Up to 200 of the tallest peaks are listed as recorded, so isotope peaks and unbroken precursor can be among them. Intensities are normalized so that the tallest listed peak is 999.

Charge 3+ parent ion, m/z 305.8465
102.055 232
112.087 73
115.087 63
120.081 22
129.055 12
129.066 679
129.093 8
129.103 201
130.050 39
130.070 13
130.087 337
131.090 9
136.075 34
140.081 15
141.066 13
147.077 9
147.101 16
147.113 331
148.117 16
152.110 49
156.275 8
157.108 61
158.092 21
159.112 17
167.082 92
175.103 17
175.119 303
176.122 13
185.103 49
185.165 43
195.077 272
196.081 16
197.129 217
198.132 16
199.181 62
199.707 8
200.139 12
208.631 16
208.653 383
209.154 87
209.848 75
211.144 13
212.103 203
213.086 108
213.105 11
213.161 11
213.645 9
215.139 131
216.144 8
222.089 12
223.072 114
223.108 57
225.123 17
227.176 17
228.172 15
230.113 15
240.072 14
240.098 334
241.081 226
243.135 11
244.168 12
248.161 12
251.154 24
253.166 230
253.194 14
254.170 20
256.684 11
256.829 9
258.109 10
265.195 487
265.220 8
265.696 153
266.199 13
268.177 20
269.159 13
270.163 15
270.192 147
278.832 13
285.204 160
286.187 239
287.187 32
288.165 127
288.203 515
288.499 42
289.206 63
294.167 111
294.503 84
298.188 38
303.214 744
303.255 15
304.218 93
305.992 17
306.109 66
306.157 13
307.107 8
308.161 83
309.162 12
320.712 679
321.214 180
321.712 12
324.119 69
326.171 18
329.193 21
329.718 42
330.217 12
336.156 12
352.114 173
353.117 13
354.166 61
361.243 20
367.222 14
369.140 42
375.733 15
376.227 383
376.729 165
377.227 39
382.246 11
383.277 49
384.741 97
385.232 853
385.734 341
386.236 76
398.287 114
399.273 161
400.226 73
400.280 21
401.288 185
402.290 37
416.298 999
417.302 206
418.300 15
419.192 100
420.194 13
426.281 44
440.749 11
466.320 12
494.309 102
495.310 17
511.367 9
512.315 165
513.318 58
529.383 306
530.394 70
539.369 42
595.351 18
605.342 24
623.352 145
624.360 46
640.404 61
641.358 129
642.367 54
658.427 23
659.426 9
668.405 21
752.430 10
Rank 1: EQELLRK
Confidence: confident
Modified residues: none
Molecular formula: C39H70N12O13
Cleavages seen: 5 of 6
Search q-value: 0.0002
Stretches of unproven order: E1-Q2
Marked peaks: a1 = 102.055; R-NH3 immonium = 112.087; y1-H2O = 129.103; y1-NH3 = 130.087; y1-NH3 isotope = 131.090; y1 = 147.113; y1 isotope = 148.117; y2++ = 152.110; LL-CO internal = 199.181; y3-NH3++ = 200.139; y3++ = 208.653; y3++ isotope = 209.154; EL-CO internal = 215.139; EL-CO internal isotope = 216.144; EL-H2O internal = 225.123; LL internal = 227.176; a2 = 230.113; b2-H2O = 240.098; b2-NH3 = 241.081; EL internal = 243.135; y4-NH3++ = 256.684; b2 = 258.109; y4++ = 265.195; y4++ isotope = 265.696; y4++ 2nd isotope = 266.199; LR internal = 270.192; y2-H2O = 285.204; y2-NH3 = 286.187; y2-NH3 isotope = 287.187; y2 = 303.214; y2 isotope = 304.218; y5-H2O++ = 320.712; y5-H2O++ isotope = 321.214; y5++ = 329.718; y5++ isotope = 330.217; b3-H2O = 369.140; LLR internal = 383.277; y6-H2O++ = 384.741; y6-NH3++ = 385.232; y6-NH3++ isotope = 385.734; y6-NH3++ 2nd isotope = 386.236; y3-H2O = 398.287; y3-NH3 = 399.273; y3-NH3 isotope = 400.280; y3 = 416.298; y3 isotope = 417.302; y4 = 529.383; y5 = 658.427; y5 isotope = 659.426

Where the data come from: The sample under study is from Clostridioides difficile 630. Recorded for this sample: strain: 630; material: spores; extract: total spore proteins, urea 8 M. The digesting enzyme was trypsin. Spectra were recorded on Q Exactive HF using HCD fragmentation.